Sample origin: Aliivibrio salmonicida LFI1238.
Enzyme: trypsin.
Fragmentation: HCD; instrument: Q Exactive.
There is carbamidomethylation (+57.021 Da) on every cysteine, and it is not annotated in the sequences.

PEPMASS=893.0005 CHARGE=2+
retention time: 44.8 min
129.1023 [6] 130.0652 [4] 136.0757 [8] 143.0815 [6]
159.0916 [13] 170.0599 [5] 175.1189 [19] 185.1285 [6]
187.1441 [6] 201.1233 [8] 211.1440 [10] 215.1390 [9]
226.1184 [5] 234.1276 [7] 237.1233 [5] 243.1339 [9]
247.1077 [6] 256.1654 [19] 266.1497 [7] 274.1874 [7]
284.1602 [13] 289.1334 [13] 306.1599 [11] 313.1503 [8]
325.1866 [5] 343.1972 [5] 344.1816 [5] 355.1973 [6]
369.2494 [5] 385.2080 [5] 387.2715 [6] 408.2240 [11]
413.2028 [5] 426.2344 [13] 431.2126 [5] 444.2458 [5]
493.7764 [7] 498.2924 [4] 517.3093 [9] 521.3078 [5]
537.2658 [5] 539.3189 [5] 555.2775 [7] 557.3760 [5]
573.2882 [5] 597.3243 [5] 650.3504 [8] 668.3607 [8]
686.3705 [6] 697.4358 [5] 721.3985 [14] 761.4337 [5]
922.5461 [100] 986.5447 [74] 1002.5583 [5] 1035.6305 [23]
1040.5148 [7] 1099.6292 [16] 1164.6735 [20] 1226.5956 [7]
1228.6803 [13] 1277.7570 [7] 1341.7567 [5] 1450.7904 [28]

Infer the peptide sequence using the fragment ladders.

The precursor sits at m/z 893.0005 with charge 2+, so the neutral mass is 1783.986 Da.

Reading from the C-terminal end, the y series starts at water plus a proton (19.018):
y1 175.1189: +156.1011 = R
y2 274.1874: +99.0685 = V
y3 387.2715: +113.0841 = L/I
y5 557.3760: +170.1045 = a gap that could be A + V, or G + L/I
y7 761.4337: +204.0577 = a gap that could be G + M(+15.99)
y9 986.5447: +225.1110 = a gap that could be P + Q
y10 1099.6292: +113.0845 = L/I
y11 1228.6803: +129.0511 = E
y12 1341.7567: +113.0764 = L/I
From the end of the y ladder to the whole peptide (MH+): 443.24 = a gap, left open

b fragments, read from the N-terminus, starting with one proton (1.007):
b2 143.0815: +142.0742 = tentatively A + A
b3 256.1654: +113.0839 = L/I
b4 343.1972: +87.0318 = S
b5 444.2458: +101.0486 = T
b7 686.3705: +242.1247 = a gap that could be E + L/I, or K + N

Putting the steps together: [gap 142.0742]LSTLEL[gap 225.1110][gap 204.0577][gap 170.1045]LVR. This is not a full sequence. Any L could be I.

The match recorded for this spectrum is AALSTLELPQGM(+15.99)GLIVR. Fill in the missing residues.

AA weighs 142.074, for the gap of 142.0742.
PQ weighs 225.111, for the gap of 225.1110.
GM(+15.99) weighs 204.057, for the gap of 204.0577.
GL weighs 170.106, for the gap of 170.1045.
Whole peptide: calculated 1783.987 Da, measured 1783.986.

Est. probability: 0.99
Peak annotations:
143.0815 b2
175.1189 y1
256.1654 b3
274.1874 y2
325.1866 b4-H2O
343.1972 b4
344.1816 internal-TLE
387.2715 y3
426.2344 b5-H2O
431.2126 internal-STLE
444.2458 b5
493.7764 y9^2
539.3189 b6-H2O
557.3760 y5
668.3607 b7-H2O
686.3705 b7
697.4358 y7-CH4SO
761.4337 y7
922.5461 y9-CH4SO
986.5447 y9
1035.6305 y10-CH4SO
1099.6292 y10
1164.6735 y11-CH4SO
1228.6803 y11
1277.7570 y12-CH4SO
1341.7567 y12